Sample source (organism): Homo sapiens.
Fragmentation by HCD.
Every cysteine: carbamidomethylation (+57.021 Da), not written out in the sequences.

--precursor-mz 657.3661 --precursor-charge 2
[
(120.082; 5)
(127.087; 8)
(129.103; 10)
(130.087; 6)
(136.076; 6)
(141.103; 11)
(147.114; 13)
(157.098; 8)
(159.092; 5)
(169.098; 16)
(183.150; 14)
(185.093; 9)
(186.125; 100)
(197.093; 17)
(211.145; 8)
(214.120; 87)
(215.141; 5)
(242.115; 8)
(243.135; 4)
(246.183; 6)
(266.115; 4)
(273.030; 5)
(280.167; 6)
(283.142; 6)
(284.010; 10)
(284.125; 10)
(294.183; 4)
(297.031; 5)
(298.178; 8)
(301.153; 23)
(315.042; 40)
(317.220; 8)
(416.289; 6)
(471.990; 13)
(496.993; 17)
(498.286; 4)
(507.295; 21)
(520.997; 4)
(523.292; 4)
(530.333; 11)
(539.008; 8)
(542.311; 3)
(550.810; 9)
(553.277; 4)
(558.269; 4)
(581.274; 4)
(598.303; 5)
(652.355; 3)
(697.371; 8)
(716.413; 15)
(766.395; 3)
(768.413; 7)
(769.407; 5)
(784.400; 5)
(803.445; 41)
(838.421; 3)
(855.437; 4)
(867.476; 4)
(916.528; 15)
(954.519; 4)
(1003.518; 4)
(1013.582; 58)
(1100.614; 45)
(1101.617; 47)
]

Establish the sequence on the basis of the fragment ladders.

The uncharged mass of the precursor at m/z 657.3661 (2+) is 1312.718 Da.

y-ion ladder, read starting at the C-terminus, from H2O plus a proton (19.018):
y1 147.114: +128.096 = K
y2 246.183: +99.069 = V
y3 317.220: +71.037 = A
y4 416.289: +99.069 = V
y5 530.333: +114.044 = N
y6 716.413: +186.080 = W
y7 803.445: +87.032 = S
y8 916.528: +113.083 = L/I
y9 1013.582: +97.054 = P
y10 1100.614: +87.032 = S
Difference between MH+ and the last y ion: 213.11 = perhaps G + R, or N + V (order unknown)

b ions: N-terminus first, starting mass one proton (1.007):
b2 214.120: +213.113 = perhaps G + R, or N + V (order unknown)
b3 301.153: +87.033 = S
b(n) 784.400: +483.247 = an unresolved gap

Partial sequence: <213.113>SPLSWNVAVK. Any L could be I.

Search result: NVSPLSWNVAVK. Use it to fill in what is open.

The gap of 213.113 is NV, calculated 213.111.
Peptide mass: 1312.714 Da (calculated).

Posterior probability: 0.99
Ions assigned:
- a2, 186.125
- b2, 214.120
- y9, 1013.582
- y10 13C, 1101.617
- y10, 1100.614
- y7, 803.445
- b3, 301.153
- y9^2+, 507.295
- b2-17, 197.093
- y6, 716.413
- y8, 916.528
- internal-PL-28, 183.150
- y1, 147.114
- y5, 530.333
- b3-17, 284.125
- y1-18, 129.103
- internal-SP, 185.093
- y10^2+, 550.810
- internal-SP-28, 157.098
- y3, 317.220
- internal-SPL, 298.178
- internal-PL, 211.145
- internal-PLSWNV, 697.371
- y2, 246.183
- y4, 416.289
- b3-18, 283.142
- internal-SPL-18, 280.167
- y1-17, 130.087
- b7, 784.400
- internal-PLSWN, 598.303
- W immonium, 159.092
- y9-18^2+, 498.286
- b7-18, 766.395